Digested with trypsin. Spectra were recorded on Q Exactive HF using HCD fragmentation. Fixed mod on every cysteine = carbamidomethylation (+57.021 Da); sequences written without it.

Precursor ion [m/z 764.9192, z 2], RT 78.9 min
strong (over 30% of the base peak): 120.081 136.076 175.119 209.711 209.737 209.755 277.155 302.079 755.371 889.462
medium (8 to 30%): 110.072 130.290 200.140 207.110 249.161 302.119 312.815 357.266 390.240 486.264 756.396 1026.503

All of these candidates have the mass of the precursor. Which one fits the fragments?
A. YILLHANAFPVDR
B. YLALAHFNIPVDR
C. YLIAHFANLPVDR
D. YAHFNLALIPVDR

Select A (YILLHANAFPVDR).

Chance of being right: 0.99
Ions assigned: 110.072 [imm(H)], 120.081 [imm(F)], 136.076 [imm(Y)], 175.119 [y1], 249.161 [a2], 277.155 [b2], 390.240 [b3], 486.264 [y4], 756.396 [p-NH3++], 889.462 [y8], 1026.503 [y9]